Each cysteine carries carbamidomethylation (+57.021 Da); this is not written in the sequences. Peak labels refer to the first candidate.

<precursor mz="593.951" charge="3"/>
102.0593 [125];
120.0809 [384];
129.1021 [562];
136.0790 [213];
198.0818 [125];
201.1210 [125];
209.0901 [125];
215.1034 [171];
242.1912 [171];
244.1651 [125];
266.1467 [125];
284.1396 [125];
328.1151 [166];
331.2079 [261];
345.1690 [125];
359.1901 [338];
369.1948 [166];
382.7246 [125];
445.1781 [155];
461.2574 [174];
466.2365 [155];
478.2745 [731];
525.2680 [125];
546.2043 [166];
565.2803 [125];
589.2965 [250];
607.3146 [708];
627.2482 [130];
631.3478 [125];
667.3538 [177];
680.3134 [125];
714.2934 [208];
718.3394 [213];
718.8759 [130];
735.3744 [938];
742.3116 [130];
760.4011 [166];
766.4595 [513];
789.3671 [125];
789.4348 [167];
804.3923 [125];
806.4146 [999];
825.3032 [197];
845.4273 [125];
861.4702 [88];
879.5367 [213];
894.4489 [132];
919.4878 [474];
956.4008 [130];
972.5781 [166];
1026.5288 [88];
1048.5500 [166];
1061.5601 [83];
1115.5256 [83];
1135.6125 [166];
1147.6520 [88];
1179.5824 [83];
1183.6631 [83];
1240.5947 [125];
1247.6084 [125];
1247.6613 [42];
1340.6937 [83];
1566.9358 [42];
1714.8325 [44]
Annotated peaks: {"y3": 331.2079, "y4": 478.2745, "y5": 607.3146, "y6": 735.3744, "y7": 806.4146, "y8": 919.4878, "y9": 1048.5500, "b2": 215.1034, "y4-NH3": 461.2574, "y6-NH3": 718.3394, "y6-H2O++": 359.1901, "y11-NH3": 1247.6084, "b7-H2O": 714.2934, "imm. F": 120.0809}
Plausible peptides: {"VDATEESELAQEFGVR": "high"}
PTMs: none
Molecular formula: C75H118N20O30
Monoisotopic mass: 1778.8323 Da
Share of listed intensity explained: 44%
Bond coverage: 8 of 15
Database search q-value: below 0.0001
Precursor neutral mass: 1778.831 Da

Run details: Derived from Cyprinus carpio. Cleavage enzyme: trypsin. Source instrument: TripleTOF 5600.